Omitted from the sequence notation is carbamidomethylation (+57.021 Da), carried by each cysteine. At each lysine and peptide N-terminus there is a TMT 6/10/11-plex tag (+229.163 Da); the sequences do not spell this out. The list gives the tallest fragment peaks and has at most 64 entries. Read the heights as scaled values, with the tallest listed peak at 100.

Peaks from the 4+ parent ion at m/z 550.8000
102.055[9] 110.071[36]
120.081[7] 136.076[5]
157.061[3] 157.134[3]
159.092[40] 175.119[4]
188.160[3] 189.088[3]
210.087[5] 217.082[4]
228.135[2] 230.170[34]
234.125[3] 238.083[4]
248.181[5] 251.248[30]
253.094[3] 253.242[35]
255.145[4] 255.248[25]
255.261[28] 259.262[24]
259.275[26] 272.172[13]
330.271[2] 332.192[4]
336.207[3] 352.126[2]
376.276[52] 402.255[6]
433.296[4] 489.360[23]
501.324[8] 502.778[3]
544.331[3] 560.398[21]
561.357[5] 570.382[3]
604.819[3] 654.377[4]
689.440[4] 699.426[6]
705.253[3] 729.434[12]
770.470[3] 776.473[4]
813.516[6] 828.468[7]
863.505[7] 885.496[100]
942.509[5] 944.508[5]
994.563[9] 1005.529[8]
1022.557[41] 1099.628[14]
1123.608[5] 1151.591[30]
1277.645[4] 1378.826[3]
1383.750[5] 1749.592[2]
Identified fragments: [(376.276, "y1"), (489.360, "y2"), (560.398, "y3"), (689.440, "y4"), (776.473, "y5"), (863.505, "y6"), (336.207, "b4(2+)"), (770.470, "b5"), (885.496, "b6"), (1022.557, "b7"), (1151.591, "b8"), (654.377, "b4-NH3"), (1005.529, "b7-NH3"), (502.778, "b7-H2O(2+)"), (994.563, "a7"), (1123.608, "a8"), (189.088, "internal SE-CO"), (217.082, "internal SE"), (253.094, "internal N[+0.9840]H"), (102.055, "imm. E"), (110.071, "imm. H"), (159.092, "imm. W"), (230.170, "tag ion")]
Proposed sequence: VRGEVN[+0.9840]HEWSSEAIK
Match probability: 0.99
Mods: deamidation on N6 | Precursor error: +0.9 ppm | Explained intensity: 57% | Backbone bonds with an ion: 11 of 14 | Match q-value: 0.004 | Organism: Mytilus galloprovincialis | Neutral mass: 2199.171 Da | Residues the ladder does not order: V1-E4

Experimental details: The material is from Mytilus galloprovincialis. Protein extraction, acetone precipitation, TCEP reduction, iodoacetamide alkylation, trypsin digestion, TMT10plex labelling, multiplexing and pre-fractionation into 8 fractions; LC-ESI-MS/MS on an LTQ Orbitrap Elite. Sample conditions: material: oocytes; multiplexed conditions: seawater control, DMSO 1.5 M, ethylene glycol 1.5 M, each cryoprotectant with flash freezing or monitored slow freezing; fraction: 4. Digestion of the proteins employed trypsin. Analysis was carried out on LTQ Orbitrap Elite.